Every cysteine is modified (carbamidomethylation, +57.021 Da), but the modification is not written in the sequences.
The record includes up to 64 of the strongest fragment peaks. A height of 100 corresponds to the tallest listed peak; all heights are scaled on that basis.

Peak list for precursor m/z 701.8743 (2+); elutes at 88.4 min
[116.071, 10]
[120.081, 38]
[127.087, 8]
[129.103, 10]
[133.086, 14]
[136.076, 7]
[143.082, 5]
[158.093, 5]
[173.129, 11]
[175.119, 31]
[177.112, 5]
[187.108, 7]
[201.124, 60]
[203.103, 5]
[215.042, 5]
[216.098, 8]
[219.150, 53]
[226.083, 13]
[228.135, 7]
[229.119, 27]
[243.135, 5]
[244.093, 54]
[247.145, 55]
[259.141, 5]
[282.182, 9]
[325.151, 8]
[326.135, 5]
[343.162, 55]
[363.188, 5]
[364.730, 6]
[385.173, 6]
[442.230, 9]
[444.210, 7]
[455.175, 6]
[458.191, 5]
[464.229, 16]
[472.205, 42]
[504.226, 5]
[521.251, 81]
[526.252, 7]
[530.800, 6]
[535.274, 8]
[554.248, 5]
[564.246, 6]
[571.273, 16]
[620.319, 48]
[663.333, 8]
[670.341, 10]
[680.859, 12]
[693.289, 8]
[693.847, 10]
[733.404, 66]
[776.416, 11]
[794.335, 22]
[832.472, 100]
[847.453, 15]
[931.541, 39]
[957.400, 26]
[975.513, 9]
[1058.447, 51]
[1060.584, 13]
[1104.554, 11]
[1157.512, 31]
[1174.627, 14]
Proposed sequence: DINEVVLVGGMTR - very strong
Monoisotopic mass: 1401.7286 Da; Precursor error: +3.9 ppm; Backbone bonds with an ion: 9 of 12; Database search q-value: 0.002; Observed mass: 1401.734 Da; Residues the ladder does not order: D1-I2, G10-T12
Ions assigned:
| m/z | ion |
|---|---|
| 158.093 | y1-NH3 |
| 175.119 | y1 |
| 201.124 | a2 |
| 216.098 | NE-CO internal |
| 226.083 | NE-H2O internal |
| 228.135 | IN internal |
| 229.119 | b2 |
| 244.093 | NE internal |
| 259.141 | y2-NH3 |
| 325.151 | b3-H2O |
| 326.135 | b3-NH3 |
| 343.162 | b3 |
| 442.230 | NEVV internal |
| 444.210 | a4 |
| 455.175 | b4-NH3 |
| 464.229 | y4 |
| 472.205 | b4 |
| 504.226 | y5-NH3 |
| 521.251 | y5 |
| 530.800 | y10 2+ |
| 554.248 | b5-NH3 |
| 571.273 | b5 |
| 620.319 | y6 |
| 670.341 | b6 |
| 733.404 | y7 |
| 832.472 | y8 |
| 931.541 | y9 |
| 1060.584 | y10 |
| 1174.627 | y11 |

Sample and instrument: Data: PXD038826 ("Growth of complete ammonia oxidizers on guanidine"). The sample is from Candidatus Nitrospira inopinata. The proteins underwent trypsin digestion. Spectra were acquired by HCD fragmentation; the instrument was Q Exactive HF.